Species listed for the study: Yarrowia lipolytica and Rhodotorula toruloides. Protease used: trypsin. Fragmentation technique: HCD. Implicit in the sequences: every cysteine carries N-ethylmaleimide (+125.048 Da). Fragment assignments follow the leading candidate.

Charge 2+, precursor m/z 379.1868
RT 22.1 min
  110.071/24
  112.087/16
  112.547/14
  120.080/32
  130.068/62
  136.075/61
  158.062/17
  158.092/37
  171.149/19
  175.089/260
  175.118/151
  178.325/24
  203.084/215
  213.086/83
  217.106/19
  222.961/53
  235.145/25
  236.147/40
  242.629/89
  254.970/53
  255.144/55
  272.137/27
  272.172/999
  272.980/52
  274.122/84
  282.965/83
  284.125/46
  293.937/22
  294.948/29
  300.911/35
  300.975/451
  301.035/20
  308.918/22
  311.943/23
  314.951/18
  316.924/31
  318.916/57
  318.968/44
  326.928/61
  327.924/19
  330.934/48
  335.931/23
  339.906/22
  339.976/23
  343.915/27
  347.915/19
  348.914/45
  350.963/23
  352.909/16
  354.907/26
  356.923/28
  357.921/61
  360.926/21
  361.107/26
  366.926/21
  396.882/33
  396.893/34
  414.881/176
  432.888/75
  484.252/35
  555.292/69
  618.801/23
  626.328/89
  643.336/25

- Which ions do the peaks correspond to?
  175.118	y1 +R
272.172	y2 +P
484.252	y4 +PD
242.629	y4²⁺
555.292	y5 +A
626.328	y6 +A
203.084	b2 +MA
274.122	b3 +A
158.092	y1-NH3
255.144	y2-NH3
175.089	a2
213.086	internal-PD
284.125	internal-APD
112.087	imm(R-NH3)

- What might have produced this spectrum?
  MAAPDPR
Certainty: highly likely, 95%
Other candidates: nothing close

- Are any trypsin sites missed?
  None present.

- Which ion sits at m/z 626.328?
  Peak at m/z 626.328, assigned y6: the last 6 residues (AAPDPR), charge 1+.